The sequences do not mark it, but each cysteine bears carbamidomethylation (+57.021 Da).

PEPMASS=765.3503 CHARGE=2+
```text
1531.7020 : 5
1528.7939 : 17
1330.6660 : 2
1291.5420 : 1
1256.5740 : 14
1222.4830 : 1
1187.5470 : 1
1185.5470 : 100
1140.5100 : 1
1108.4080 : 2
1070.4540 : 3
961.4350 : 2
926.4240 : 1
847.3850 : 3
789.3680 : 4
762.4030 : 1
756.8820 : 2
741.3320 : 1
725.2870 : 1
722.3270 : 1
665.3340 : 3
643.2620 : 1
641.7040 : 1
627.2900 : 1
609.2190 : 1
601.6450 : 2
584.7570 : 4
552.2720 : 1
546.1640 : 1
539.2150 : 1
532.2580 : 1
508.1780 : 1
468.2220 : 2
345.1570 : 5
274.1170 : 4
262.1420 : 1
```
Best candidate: SWAPQGNPDDSIDK 0.85; anything else 0.15
Mods: none | Theoretical neutral mass: 1528.6794 Da | Precursor error: +4.3 ppm | Share of listed intensity explained: 71% | Cleavages seen: 5 of 13 | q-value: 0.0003 | Taxon: Flavobacterium johnsoniae | Precursor neutral mass: 1528.686 Da | Peptide ends: one end was not made by the enzyme
Labelled peaks:
- 262.1420: y2+
- 789.3680: y7+
- 1185.5470: y11+
- 1256.5740: y12+
- 274.1170: b2+
- 345.1570: b3+
- 627.2900: b6+
- 741.3320: b7+
- 1070.4540: y10-H2O+
- 584.7570: y11-NH3++
- 643.2620: internal PDDSID

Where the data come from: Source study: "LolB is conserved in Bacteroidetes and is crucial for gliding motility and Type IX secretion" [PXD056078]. The sample is from Flavobacterium johnsoniae. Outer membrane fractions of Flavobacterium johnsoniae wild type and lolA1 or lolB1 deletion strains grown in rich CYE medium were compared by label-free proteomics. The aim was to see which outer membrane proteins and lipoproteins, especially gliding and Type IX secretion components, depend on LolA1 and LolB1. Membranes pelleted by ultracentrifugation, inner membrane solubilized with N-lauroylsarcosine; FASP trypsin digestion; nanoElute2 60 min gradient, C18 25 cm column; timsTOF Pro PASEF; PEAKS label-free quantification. Digestion: trypsin. Instrument for these spectra: timsTOF Pro.